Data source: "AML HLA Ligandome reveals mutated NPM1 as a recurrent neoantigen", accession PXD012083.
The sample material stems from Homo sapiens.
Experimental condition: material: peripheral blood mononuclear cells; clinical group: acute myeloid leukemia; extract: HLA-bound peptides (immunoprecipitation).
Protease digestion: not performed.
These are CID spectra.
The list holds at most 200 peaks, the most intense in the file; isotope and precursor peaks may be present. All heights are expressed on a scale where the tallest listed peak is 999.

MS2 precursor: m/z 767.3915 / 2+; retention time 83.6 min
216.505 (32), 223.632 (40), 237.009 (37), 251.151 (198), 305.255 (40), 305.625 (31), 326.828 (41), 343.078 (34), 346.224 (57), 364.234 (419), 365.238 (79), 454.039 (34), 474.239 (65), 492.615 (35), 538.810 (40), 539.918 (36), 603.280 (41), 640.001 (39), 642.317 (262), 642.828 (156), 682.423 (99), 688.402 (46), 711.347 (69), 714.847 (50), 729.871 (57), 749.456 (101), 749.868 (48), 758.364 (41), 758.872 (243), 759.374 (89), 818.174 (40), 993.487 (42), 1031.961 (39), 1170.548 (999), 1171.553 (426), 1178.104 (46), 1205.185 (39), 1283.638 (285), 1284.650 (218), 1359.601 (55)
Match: LHLPNLNEEQRNG
Certainty: 99%
Other possibilities: nothing close
PTMs: none
Formula: C64H104N22O22
Matched intensity: 73%
Protein: Immunoglobulin G-binding protein A (spa, P38507)
Location: 228-240
Species: Staphylococcus aureus
Precursor neutral mass: 1532.768 Da
What each peak is:
y10	1170.548
y10 isotope	1171.553
b3	364.234
y11	1283.638
y11²⁺	642.317
precursor-NH3²⁺	758.872
y11 isotope	1284.650
b2	251.151
precursor-NH3²⁺ isotope	759.374
b3 isotope	365.238
y4	474.239
b12²⁺	729.871
b3-H2O	346.224
b6	688.402
y5	603.280